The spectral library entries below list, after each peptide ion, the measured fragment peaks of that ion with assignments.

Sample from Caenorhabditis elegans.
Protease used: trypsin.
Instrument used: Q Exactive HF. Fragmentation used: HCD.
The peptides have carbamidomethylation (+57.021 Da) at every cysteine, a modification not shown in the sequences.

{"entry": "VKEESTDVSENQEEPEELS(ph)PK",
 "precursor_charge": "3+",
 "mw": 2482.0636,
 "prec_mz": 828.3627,
 "data": [[217.083,19,"ES internal"],[226.083,10],[228.171,7,"b2"],[228.760,8],[241.081,9],[243.108,11,"NQ internal"],[244.166,31,"y2"],[313.189,7,"y3-98"],[331.126,5,"SEN internal"],[356.145,7,"EEP internal"],[391.208,10,"y7-98^2"],[411.164,23,"y3"],[426.271,10,"y4-98"],[440.196,17,"y7^2"],[538.252,20],[781.408,65,"y7-98"],[789.365,27,"b7"],[870.407,7],[879.385,100,"y7"],[888.428,32,"b8"],[892.444,20],[910.446,18,"y8-98"],[975.462,9,"b9"],[990.419,30,"y8-18"],[1009.433,7],[1021.488,8],[1039.484,11,"y9-98"],[1104.505,25,"b10"],[1119.459,23,"y9-18"]]}
Reliability: 0.99

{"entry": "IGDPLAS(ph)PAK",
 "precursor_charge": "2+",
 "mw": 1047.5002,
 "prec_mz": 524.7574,
 "data": [[84.081,7,"immonium K-17"],[86.097,100,"immonium L/I"],[101.011,2],[121.029,5],[121.065,5],[129.102,9,"y1-18"],[130.087,2,"y1-17"],[143.118,2,"a2"],[147.113,5,"y1"],[169.134,2],[171.114,13,"b2"],[183.149,5,"PL-28 internal"],[185.092,2],[211.144,3,"PL internal"],[229.027,2],[229.047,2],[231.113,2],[234.145,2],[286.141,12,"b3"],[315.203,8,"y3"],[333.203,5,"y7-98^2"],[347.233,2],[351.202,2],[382.193,9,"y7^2"],[384.223,2,"y4-98"],[426.745,2],[455.261,9,"y5-98"],[475.733,18],[517.274,6],[557.369,2],[568.341,2,"y6-98"],[665.401,17,"y7-98"],[666.311,2],[737.423,2],[763.379,14,"y7"],[780.416,2],[837.447,9,"y9-98"],[885.467,2],[935.430,11,"y9"]]}
Reliability: 0.99

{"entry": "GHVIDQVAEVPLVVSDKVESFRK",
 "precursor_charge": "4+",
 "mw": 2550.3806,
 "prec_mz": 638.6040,
 "data": [[183.149,33,"PL-28 internal"],[201.087,19,"AE internal"],[211.144,35,"PL internal"],[229.163,10],[229.182,7],[294.156,12,"b3"],[310.212,25,"VPL internal"],[375.201,8,"b7^2"],[390.211,10],[505.238,19],[522.268,8,"b5"],[539.297,8,"y9-18^2"],[597.826,8,"y10^2"],[604.305,24],[647.359,23,"y11^2"],[650.323,51,"b6"],[703.897,8,"y12^2"],[749.395,34,"b7"],[752.431,100,"y13^2"],[765.421,12,"y6"],[801.962,8,"y14^2"],[820.427,13,"b8"],[864.454,11],[893.509,9,"y7"],[902.002,7,"y16^2"],[949.474,38,"b9"],[1095.584,26,"y9"],[1096.570,7],[1194.650,27,"y10"]]}
Reliability: 0.99